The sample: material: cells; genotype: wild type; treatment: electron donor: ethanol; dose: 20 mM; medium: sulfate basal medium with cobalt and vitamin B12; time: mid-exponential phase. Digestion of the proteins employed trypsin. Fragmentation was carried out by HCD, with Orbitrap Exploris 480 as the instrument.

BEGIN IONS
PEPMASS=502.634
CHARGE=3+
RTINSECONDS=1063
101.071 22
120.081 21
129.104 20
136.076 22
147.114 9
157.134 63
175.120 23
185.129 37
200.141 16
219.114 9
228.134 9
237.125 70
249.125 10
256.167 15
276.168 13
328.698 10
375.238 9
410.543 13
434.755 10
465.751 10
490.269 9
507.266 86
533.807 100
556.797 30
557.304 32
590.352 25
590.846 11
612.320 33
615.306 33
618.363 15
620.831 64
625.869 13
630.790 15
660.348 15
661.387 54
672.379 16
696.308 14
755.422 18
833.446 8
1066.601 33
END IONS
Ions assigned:
a2+ 157.134
y1+ 175.120
b2+ 185.129
y4-NH3++ 237.125
b3+ 256.167
y3+ 375.238
y7++ 434.755
y4+ 490.269
y9++ 533.807
y10++ 590.352
y5+ 618.363
y11++ 625.869
y12++ 661.387
y6+ 755.422
y9+ 1066.601
Peptide: ALAALPTLHKDTVR (confidence 99%)
Modifications: none
Elemental formula: C67H116N20O19
Calculated mass: 1504.8726 Da
From protein: DUF1800 domain-containing protein (C3Y92_15365, A0A4P6HMS5)
Residues whose order the peaks leave open: A1-L2, P6-T7, T12-V13